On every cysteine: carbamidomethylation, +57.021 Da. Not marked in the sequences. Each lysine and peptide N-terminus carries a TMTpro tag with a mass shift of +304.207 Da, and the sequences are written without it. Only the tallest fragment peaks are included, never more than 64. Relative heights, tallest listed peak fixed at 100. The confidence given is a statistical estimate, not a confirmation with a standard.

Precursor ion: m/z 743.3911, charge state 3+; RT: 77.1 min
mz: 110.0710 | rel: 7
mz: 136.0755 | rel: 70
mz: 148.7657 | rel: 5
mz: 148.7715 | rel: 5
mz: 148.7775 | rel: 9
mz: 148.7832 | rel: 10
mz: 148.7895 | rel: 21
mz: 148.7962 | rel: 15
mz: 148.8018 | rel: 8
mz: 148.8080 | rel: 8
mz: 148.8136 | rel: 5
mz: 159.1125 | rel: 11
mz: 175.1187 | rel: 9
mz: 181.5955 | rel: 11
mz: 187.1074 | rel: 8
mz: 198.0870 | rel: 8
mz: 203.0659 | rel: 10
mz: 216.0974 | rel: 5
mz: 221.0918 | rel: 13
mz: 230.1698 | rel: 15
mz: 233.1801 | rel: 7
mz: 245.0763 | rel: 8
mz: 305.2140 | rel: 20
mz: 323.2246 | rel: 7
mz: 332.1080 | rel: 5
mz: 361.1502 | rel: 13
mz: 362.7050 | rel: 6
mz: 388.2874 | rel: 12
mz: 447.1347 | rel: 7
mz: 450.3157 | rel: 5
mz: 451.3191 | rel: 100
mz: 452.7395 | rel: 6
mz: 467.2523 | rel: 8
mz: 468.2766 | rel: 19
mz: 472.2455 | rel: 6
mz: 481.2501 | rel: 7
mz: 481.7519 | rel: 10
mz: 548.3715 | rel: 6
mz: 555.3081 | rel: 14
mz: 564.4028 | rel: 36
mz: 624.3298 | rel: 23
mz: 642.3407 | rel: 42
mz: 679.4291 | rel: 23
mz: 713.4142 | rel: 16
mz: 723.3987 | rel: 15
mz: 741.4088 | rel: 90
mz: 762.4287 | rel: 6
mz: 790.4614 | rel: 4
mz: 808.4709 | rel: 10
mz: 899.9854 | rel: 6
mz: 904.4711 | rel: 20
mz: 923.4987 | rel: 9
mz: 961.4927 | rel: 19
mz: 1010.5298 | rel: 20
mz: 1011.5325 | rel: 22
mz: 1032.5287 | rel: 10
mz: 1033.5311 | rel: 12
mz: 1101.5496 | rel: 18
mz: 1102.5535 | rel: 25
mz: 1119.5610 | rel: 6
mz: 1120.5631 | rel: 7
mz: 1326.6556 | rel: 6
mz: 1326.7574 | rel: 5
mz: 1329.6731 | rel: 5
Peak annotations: imm Y 136.0755 | SV-CO internal 159.1125 | SV internal 187.1074 | GAS-H2O internal 198.0870 | SD internal 203.0659 | GAS internal 216.0974 | YG internal 221.0918 | DE internal 245.0763 | tag ion 305.2140 | SDE internal 332.1080 | SDED internal 447.1347 | y1+ 451.3191 | b1+ 468.2766 | b2+ 555.3081 | y2+ 564.4028 | b3-H2O+ 624.3298 | b3+ 642.3407 | y3+ 679.4291 | a4+ 713.4142 | b4-H2O+ 723.3987 | b4+ 741.4088 | y4-H2O+ 790.4614 | y4+ 808.4709 | b5+ 904.4711 | y5+ 923.4987 | b6+ 961.4927 | y6+ 1010.5298 | y6+ isotope 1011.5325 | b7+ 1032.5287 | b7+ isotope 1033.5311 | b8-H2O+ 1101.5496 | b8+ 1119.5610 | b8+ isotope 1120.5631
Candidates, best first: {"YSSVYGASVSDEDLK": "99%"}
Monoisotopic mass: 2227.1505 Da
Mass error: +0.4 ppm

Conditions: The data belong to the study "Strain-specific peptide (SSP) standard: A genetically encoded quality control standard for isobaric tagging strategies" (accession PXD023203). This sample is of Mus musculus origin. The sample: material: liver; mixed channels: liver from 8 mouse strains (129S1/SvImJ, A/J, C57BL/6J, CAST/EiJ, NOD/ShiLtJ, NZO/HlLtJ, PWK/PhJ, WSB/EiJ). Digested with trypsin. The measurements used Orbitrap Eclipse as the mass spectrometer and HCD for fragmentation.